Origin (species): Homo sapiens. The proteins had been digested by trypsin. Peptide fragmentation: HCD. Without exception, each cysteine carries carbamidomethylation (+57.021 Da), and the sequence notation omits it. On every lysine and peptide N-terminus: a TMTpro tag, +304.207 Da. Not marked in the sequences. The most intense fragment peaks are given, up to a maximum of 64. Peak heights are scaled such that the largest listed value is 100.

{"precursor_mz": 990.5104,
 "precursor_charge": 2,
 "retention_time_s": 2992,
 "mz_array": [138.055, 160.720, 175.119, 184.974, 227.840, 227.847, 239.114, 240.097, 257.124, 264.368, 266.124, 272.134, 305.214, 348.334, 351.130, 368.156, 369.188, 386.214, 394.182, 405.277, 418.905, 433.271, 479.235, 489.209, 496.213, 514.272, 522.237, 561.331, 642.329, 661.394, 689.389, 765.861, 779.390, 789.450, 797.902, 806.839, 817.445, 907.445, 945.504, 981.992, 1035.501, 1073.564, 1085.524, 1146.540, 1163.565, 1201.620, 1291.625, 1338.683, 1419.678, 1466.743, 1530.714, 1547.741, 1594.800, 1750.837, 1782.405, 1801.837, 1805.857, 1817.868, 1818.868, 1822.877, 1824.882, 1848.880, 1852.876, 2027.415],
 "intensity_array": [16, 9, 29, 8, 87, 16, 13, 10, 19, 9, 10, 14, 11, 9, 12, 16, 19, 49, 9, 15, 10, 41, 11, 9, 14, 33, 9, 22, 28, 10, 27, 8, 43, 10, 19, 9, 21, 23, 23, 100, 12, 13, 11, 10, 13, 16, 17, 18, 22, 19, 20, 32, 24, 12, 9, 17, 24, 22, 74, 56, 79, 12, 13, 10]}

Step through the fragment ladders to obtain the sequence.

Taking the precursor at m/z 990.5104 with its charge of 2+, we get a neutral mass of 1979.006 Da.

Here is the y series, read from the C-terminus and starting from water plus a proton (19.018):
y1 175.119: +156.101 = R
y3 386.214: +211.095 = tentatively N + P, order unknown
y4 514.272: +128.058 = Q
y5 642.329: +128.057 = Q
y6 779.390: +137.061 = H
y7 907.445: +128.055 = Q
y8 1035.501: +128.056 = Q
y9 1163.565: +128.064 = Q
y10 1291.625: +128.060 = Q
y11 1419.678: +128.053 = Q
y12 1547.741: +128.063 = Q
End of the y ladder to MH+: 432.27 = Q with the terminal +304.21

b ladder from the N-terminus, baseline proton = 1.007:
b1 433.271: +432.264 = Q with the terminal +304.21
b2 561.331: +128.060 = Q
b3 689.389: +128.058 = Q
b4 817.445: +128.056 = Q
b5 945.504: +128.059 = Q
b6 1073.564: +128.060 = Q
b7 1201.620: +128.056 = Q
b8 1338.683: +137.063 = H
b9 1466.743: +128.060 = Q
b10 1594.800: +128.057 = Q
End of the b ladder to MH+ - H2O: 367.20 = a gap, not read here

Partial sequence: QQQQQQQHQQ[gap 211.095]R.

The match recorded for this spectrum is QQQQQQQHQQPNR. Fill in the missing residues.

211.095 = PN (calculated 211.096)
Calculated mass 1979.001 Da; observed 1979.006 Da.

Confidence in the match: confident, 99%
What each peak is: 175.119 y1, 257.124 internal QQ, 266.124 internal QH, 272.134 y2-NH3, 305.214 cleaved tag, 369.188 y3-NH3, 386.214 y3, 394.182 internal QQH, 405.277 a1, 433.271 b1, 514.272 y4, 561.331 b2, 642.329 y5, 661.394 a3, 689.389 b3, 765.861 y12-NH3^2, 779.390 y6, 789.450 a4, 797.902 b10^2, 817.445 b4, 907.445 y7, 945.504 b5, 981.992 precursor-NH3^2, 1035.501 y8, 1073.564 b6, 1146.540 y9-NH3, 1163.565 y9, 1201.620 b7, 1291.625 y10, 1338.683 b8, 1419.678 y11, 1466.743 b9, 1530.714 y12-NH3, 1547.741 y12, 1594.800 b10